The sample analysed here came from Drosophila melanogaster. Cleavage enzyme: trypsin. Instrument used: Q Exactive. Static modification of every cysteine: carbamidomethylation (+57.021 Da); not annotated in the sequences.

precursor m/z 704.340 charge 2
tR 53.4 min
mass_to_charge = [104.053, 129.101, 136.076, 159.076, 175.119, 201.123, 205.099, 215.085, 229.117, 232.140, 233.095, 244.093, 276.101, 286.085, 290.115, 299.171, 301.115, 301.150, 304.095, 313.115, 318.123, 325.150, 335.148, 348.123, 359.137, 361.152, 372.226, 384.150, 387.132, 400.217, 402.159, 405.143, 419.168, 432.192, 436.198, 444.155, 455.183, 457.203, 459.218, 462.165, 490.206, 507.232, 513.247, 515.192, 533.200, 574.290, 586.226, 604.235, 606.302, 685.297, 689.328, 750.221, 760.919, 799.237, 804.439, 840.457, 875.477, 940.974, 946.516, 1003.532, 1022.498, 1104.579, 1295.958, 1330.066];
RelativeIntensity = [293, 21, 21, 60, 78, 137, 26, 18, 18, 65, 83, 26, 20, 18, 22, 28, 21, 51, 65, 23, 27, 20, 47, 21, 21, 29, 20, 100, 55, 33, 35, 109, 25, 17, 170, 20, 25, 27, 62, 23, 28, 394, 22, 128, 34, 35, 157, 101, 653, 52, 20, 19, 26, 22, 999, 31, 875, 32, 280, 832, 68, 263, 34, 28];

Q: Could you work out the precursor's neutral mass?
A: Subtract 1.00728 from the m/z and multiply the result by 2: 1406.665 Da.

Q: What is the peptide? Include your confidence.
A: GDMTGAAVVVATCR
Estimated probability: 99%

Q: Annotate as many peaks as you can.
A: 175.119 = y1, 335.148 = y2, 436.198 = y3, 507.232 = y4, 606.302 = y5, 804.439 = y7, 875.477 = y8, 946.516 = y9, 1003.532 = y10, 1104.579 = y11, 304.095 = b3, 405.143 = b4, 462.165 = b5, 533.200 = b6, 604.235 = b7, 318.123 = y2-NH3, 419.168 = y3-NH3, 490.206 = y4-NH3, 286.085 = b3-H2O, 387.132 = b4-H2O, 444.155 = b5-H2O, 515.192 = b6-H2O, 586.226 = b7-H2O, 685.297 = b8-H2O, 276.101 = a3, 159.076 = TG internal, 205.099 = MT-CO internal, 215.085 = MT-H2O internal, 233.095 = MT internal, 290.115 = MTG internal, 299.171 = GAAV internal, 301.150 = TGAA internal, 348.123 = DMT internal, 361.152 = MTGA internal, 432.192 = VATC internal, 104.053 = imm M

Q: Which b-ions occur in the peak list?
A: b3, b4, b5, b6 and b7.

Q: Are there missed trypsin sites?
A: Zero.

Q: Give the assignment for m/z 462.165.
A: m/z 462.165 corresponds to b5, i.e. the first 5 residues (GDMTG), charge 1+.

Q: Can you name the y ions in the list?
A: y1, y2, y3, y4, y5, y7, y8, y9, y10 and y11.